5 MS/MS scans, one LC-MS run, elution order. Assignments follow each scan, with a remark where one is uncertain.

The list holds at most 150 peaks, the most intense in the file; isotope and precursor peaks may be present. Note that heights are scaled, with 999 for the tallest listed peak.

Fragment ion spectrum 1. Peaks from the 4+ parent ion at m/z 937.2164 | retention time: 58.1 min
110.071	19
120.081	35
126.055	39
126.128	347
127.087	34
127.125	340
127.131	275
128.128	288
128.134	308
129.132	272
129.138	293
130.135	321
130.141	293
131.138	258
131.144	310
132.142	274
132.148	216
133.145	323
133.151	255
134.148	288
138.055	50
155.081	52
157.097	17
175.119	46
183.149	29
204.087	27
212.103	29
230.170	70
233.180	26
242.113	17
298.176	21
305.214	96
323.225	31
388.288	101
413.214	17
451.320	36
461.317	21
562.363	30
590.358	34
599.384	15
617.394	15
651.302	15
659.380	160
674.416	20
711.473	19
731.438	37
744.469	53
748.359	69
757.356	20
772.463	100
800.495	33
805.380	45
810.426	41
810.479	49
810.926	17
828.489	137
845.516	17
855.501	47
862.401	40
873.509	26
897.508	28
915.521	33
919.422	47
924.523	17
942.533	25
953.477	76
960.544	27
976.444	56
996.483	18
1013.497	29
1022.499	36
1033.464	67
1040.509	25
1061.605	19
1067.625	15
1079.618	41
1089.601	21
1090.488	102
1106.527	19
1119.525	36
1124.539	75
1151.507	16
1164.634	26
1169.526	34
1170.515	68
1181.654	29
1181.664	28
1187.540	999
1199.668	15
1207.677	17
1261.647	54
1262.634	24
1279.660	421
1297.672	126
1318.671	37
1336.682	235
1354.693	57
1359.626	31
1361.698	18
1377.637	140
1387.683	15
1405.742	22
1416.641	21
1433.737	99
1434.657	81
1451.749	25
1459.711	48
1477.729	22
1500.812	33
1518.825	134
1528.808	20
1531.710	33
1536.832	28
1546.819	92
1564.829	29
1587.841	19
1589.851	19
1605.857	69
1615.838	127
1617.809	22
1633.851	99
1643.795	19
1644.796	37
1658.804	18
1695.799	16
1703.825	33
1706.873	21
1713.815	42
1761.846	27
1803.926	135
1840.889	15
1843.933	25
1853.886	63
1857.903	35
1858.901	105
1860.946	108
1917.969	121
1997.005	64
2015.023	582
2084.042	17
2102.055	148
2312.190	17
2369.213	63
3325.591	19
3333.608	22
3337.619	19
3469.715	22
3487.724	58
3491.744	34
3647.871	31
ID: not identified
Measured neutral mass: 3744.836 Da

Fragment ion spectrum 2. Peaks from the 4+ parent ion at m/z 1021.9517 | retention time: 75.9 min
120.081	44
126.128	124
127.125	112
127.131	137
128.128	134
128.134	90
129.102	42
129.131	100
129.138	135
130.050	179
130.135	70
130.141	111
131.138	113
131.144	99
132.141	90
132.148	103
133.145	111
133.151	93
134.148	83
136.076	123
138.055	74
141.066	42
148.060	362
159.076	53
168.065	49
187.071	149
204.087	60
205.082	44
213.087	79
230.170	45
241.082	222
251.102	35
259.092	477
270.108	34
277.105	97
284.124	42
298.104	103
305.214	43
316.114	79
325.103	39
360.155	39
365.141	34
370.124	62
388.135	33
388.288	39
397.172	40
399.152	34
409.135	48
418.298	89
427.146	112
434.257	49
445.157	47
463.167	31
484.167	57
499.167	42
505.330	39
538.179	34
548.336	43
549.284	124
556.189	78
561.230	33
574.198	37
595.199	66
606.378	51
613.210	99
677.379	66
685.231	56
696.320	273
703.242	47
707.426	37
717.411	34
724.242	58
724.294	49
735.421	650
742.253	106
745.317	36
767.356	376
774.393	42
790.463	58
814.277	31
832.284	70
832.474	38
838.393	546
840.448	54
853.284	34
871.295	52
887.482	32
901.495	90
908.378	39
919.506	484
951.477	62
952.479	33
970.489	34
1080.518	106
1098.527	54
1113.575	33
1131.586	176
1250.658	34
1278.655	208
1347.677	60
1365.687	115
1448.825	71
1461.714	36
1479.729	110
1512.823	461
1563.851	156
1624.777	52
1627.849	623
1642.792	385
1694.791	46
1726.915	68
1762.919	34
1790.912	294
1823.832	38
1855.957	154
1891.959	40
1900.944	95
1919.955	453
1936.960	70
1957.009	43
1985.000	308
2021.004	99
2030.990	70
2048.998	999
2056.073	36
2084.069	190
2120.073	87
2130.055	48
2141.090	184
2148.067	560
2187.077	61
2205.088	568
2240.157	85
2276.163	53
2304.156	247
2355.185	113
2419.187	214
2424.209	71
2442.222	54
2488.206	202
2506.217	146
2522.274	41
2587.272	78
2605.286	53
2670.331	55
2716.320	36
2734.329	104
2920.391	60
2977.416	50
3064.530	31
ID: none found
Measured neutral mass: 4083.778 Da

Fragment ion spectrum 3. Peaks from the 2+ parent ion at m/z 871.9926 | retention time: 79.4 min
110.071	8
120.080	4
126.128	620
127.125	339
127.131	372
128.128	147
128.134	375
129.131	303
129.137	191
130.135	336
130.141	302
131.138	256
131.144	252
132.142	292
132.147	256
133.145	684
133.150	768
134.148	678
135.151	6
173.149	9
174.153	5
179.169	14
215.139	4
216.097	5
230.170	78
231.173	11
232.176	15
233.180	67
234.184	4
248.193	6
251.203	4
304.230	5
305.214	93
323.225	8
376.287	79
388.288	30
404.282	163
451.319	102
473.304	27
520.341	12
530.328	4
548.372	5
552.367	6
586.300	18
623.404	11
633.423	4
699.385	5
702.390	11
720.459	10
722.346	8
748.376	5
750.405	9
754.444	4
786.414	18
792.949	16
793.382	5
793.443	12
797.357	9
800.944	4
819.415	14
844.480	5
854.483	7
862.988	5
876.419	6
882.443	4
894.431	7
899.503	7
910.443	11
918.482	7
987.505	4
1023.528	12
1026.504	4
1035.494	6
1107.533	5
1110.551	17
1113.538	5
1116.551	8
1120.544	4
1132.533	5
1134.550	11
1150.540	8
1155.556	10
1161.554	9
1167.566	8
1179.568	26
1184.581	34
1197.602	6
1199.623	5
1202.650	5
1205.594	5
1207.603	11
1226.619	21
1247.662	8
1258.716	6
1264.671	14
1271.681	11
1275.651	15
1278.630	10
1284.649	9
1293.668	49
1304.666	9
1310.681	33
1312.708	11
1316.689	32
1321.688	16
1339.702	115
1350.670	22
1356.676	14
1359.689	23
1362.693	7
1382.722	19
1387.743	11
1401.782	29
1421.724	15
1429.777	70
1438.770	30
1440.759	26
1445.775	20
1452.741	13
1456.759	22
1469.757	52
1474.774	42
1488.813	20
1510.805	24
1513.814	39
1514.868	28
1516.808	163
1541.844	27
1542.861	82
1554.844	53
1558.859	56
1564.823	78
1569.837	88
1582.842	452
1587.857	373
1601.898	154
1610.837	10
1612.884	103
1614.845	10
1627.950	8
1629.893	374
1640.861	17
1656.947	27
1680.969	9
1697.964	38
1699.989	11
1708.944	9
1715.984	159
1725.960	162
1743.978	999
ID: not identified
Measured neutral mass: 1741.971 Da

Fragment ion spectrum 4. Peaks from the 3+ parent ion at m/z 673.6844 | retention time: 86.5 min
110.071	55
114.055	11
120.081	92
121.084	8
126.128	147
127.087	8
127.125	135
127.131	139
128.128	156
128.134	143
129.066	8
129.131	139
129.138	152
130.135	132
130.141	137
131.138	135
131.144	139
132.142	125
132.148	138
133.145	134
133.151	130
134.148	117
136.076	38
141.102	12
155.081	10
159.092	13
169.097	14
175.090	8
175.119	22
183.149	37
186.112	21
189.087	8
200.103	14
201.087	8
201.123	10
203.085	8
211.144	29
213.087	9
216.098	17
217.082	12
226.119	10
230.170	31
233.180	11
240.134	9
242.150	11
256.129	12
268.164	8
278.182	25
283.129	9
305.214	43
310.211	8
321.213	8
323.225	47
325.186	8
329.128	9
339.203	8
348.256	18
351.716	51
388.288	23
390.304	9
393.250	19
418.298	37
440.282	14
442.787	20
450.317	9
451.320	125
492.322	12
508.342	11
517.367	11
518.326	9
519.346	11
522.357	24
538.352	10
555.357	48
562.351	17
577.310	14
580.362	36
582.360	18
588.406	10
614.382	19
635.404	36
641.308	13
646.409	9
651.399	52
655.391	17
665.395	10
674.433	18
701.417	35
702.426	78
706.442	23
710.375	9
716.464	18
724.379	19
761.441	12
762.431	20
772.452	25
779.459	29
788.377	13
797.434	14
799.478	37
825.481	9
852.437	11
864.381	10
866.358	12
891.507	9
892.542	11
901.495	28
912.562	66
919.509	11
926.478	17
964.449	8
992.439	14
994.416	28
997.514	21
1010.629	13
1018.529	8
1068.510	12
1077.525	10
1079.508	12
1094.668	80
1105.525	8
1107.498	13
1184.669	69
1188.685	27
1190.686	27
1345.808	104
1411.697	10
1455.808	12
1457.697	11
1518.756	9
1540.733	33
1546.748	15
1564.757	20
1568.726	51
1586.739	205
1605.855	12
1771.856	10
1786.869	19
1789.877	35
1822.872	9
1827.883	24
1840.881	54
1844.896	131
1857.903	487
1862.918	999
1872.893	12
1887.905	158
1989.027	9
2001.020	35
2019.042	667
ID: not identified
Measured neutral mass: 2018.031 Da

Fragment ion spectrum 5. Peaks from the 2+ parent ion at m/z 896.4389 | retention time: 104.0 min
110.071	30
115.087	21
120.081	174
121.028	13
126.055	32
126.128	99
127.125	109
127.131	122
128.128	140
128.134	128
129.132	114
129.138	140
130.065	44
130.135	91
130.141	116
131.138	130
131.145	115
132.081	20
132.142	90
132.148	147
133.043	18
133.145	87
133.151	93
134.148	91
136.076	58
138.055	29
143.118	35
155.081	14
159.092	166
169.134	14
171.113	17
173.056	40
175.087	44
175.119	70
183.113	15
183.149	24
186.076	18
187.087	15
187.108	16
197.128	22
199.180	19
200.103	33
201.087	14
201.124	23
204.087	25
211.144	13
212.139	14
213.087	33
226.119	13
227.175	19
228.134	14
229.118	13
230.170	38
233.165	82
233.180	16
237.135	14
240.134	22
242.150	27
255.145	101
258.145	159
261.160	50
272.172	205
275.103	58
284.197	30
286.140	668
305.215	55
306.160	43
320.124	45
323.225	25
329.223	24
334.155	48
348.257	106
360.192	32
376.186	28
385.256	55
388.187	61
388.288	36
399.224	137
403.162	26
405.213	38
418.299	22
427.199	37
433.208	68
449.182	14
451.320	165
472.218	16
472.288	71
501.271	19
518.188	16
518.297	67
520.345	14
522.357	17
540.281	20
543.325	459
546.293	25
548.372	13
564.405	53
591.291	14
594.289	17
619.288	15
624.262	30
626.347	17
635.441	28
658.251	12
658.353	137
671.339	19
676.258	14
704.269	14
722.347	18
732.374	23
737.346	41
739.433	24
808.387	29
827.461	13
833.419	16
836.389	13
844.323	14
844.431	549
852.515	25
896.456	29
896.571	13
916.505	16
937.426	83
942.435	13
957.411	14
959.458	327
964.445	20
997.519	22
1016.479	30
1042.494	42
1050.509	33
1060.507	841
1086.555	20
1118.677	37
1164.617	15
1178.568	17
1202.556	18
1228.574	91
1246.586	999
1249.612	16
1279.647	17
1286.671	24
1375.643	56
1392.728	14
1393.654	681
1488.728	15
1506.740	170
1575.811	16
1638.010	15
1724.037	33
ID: no peptide assigned
Measured neutral mass: 1790.863 Da

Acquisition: This sample is of Rattus norvegicus origin. Experimental condition: material: hippocampus; time: young adult (8 weeks old at start); tmt mix: ethanol gavage and water gavage rats; fraction: 22. The proteins had been digested by trypsin. Instrument for these spectra: Q Exactive HF.